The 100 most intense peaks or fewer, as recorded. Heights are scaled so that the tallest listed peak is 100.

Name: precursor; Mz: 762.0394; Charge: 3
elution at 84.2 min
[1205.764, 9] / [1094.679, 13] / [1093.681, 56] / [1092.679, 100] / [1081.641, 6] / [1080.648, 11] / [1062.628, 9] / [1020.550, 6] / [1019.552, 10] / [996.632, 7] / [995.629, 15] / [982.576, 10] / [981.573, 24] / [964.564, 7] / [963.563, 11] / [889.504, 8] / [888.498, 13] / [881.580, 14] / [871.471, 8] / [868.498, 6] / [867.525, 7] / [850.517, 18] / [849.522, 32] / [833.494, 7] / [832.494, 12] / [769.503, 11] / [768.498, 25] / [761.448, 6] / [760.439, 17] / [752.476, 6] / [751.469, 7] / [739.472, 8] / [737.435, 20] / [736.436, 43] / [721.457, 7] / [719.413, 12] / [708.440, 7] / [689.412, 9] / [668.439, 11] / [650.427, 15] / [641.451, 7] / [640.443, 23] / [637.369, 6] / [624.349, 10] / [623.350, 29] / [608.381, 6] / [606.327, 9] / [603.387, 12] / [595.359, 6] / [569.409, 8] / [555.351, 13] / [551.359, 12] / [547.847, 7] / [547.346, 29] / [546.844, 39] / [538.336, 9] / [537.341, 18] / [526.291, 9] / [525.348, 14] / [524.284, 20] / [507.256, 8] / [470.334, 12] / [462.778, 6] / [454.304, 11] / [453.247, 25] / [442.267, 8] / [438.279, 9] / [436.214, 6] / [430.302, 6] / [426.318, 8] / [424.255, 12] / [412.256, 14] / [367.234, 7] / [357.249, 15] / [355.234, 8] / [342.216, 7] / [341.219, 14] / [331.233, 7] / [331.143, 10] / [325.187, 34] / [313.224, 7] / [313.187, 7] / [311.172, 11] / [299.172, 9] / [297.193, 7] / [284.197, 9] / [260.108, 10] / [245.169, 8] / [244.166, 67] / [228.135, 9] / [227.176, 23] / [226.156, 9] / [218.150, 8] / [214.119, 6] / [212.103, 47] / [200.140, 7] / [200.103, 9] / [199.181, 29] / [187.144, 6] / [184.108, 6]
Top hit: TSGFNEQSVSEVMQAMQVLAK
Certainty: 0.90
Formula: C96H158N26O34S2; Theoretical neutral mass: 2283.0875 Da; Error: +3.9 ppm; Share of listed intensity explained: 6%; Bond coverage: 5 of 20; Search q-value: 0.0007; Neutral mass: 2283.096 Da
Peaks accounted for:
  218.15 y2
  331.23 y3
  430.30 y4
  760.44 y7
  888.50 y8
  200.14 y2-H2O
  313.22 y3-H2O
  871.47 y8-NH3
  761.45 y7 iso1
  889.50 y8 iso1
Likely also present: LLAGVTIAQGGVLPNIQAVLLPK, charge 3, m/z 762.47; its peaks: b2 227.18, y2 244.17, b4 355.23, y3 357.25, b5 454.30, y4 470.33, b6 555.35, y6 640.44, b7 668.44, b8 739.47, y7 768.50, y8 881.58, b11 981.57, y9 995.63, b12 1080.65, y10 1092.68, y11 1205.76

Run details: enzyme=trypsin. Fragmentation | HCD.